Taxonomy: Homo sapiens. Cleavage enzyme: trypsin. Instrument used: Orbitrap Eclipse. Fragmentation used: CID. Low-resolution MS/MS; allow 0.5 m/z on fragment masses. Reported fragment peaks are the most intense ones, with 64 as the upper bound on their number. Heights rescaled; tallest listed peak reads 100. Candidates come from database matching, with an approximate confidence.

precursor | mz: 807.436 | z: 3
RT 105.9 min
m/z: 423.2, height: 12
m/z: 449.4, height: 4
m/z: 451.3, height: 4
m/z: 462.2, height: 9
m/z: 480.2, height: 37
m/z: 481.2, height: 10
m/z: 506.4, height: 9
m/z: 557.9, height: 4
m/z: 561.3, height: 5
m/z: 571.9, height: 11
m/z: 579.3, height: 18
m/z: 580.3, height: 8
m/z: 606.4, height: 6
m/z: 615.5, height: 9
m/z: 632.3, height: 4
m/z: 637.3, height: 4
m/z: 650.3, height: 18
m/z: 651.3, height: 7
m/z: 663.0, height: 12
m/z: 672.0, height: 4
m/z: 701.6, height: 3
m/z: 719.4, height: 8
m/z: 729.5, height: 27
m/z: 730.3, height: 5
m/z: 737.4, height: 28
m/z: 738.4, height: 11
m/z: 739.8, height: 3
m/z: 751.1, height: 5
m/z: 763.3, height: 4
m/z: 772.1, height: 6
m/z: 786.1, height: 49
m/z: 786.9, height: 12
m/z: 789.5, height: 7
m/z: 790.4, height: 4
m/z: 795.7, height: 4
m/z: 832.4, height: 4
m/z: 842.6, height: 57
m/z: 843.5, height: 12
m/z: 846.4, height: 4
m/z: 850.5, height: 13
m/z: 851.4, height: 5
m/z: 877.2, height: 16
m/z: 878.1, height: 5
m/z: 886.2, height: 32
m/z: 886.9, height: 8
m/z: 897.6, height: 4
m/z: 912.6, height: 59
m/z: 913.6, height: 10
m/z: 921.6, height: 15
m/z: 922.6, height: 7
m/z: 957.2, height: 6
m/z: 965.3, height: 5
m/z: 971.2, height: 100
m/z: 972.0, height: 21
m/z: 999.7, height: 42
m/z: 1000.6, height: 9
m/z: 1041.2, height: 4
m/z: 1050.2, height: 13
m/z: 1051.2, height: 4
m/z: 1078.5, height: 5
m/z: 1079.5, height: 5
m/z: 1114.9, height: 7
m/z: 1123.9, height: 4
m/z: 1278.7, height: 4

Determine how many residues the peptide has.
Residues: 20.

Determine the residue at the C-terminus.
Arginine (R)

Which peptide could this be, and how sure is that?
  [+304.2071]-HAAEIANMSLDILSAVGTFR, 99%

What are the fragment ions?
423.2 (y(3)) | 449.4 (b(6)++) | 462.2 (y(4)-H2O) | 480.2 (y(4)) | 481.2 (y(4) 13C) | 506.4 (b(7)++) | 561.3 (y(5)-H2O) | 571.9 (b(8)++) | 579.3 (y(5)) | 580.3 (y(5) 13C) | 615.5 (b(9)++) | 632.3 (y(6)-H2O) | 650.3 (y(6)) | 651.3 (y(6) 13C) | 663.0 (b(10)-H2O++) | 672.0 (b(10)++) | 719.4 (y(7)-H2O) | 729.5 (b(11)++) | 737.4 (y(7)) | 738.4 (y(7) 13C) | 786.1 (b(12)++) | 832.4 (y(8)-H2O) | 842.6 (b(13)++) | 850.5 (y(8)) | 851.4 (y(8) 13C) | 886.2 (b(14)++) | 897.6 (b(6)) | 912.6 (b(15)-H2O++) | 921.6 (b(15)++) | 971.2 (b(16)++) | 999.7 (b(17)++) | 1050.2 (b(18)++) | 1078.5 (y(10)) | 1278.7 (y(12))